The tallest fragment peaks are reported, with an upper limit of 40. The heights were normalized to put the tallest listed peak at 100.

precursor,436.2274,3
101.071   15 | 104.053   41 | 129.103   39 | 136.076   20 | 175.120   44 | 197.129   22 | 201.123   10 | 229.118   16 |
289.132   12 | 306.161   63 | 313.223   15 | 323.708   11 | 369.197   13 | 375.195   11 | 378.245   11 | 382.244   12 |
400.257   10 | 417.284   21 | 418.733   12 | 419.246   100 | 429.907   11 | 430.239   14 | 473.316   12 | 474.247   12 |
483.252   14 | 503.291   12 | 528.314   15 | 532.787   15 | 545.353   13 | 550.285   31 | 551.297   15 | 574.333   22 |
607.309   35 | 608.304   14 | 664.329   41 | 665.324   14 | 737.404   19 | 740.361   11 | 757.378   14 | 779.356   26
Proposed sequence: KALSQDGGMIMR (prob. 99%)
Formula: C53H95N17O17S2 | Error: +5.4 ppm | Matched intensity: 58% | Bond coverage: 9 of 11 | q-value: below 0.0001 | Measured neutral mass: 1305.660 Da | Residues the ladder does not order: K1-L3
Fragment assignments:
- y1, 175.120
- y2, 306.161
- y3, 419.246
- y4, 550.285
- y5, 607.309
- y6, 664.329
- y7, 779.356
- b3, 313.223
- b4, 400.257
- b5, 528.314
- b8, 757.378
- y2-NH3, 289.132
- b4-H2O, 382.244
- b8-NH3, 740.361
- internal LS, 201.123
- Q immonium, 101.071
- M immonium, 104.053

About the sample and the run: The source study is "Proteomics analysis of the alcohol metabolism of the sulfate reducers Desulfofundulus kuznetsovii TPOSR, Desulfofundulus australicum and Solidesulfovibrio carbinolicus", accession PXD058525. Sample details: material: cells; genotype: wild type; treatment: electron donor: ethanol; dose: 20 mM; medium: sulfate basal medium with cobalt and vitamin B12; time: mid-exponential phase. The peptides result from digestion with trypsin. Mass spectrometer Orbitrap Exploris 480, fragmentation HCD.